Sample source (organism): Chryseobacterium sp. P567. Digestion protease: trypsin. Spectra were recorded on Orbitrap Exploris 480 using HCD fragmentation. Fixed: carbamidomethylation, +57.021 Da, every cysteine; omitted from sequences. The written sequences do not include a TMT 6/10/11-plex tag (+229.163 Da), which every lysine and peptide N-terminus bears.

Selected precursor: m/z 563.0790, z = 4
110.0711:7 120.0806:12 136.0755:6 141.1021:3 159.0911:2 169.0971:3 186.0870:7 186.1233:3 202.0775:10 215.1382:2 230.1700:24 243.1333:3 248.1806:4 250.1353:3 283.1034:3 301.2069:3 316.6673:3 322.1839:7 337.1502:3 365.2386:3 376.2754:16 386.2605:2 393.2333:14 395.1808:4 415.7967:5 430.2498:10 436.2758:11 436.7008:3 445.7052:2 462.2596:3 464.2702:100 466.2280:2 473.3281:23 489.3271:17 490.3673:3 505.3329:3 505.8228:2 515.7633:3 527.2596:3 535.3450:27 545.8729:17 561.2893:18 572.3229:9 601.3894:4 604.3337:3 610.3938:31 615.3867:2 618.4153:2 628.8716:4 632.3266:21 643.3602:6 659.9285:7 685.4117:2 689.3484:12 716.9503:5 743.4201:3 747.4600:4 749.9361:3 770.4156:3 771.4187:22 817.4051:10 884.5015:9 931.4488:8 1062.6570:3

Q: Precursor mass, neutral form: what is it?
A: With 1.00728 as the proton mass, (m/z − 1.00728) × 4 = 2248.287 Da.

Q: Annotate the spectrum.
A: y_1 at 376.2754, y_2 at 473.3281, y_3^2+ at 415.7967, y_4^2+ at 489.3271, y_5^2+ at 545.8729, y_6^2+ at 610.3938, y_7^2+ at 659.9285, y_8^2+ at 716.9503, b_1 at 301.2069, b_2 at 430.2498, b_3 at 561.2893, b_4 at 632.3266, b_5 at 689.3484, b_6 at 817.4051, b_7 at 931.4488, y_6-H2O^2+ at 601.3894, a_4 at 604.3337, int(IFK) at 618.4153, int(EIFK) at 747.4600, imm. F at 120.0806, tag ion at 230.1700

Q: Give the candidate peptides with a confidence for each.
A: AEMAGQNVEIFKPK (0.99)

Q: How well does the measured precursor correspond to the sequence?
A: The error is +0.5 ppm, given a calculated m/z of 563.0787.

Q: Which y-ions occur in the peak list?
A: y1, y2, y3, y4, y5, y6, y7 and y8.

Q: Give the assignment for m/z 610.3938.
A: At m/z 610.3938: y_6^2+, corresponding to the last 6 residues (EIFKPK), charge 2+.

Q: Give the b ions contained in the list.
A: b1, b2, b3, b4, b5, b6 and b7.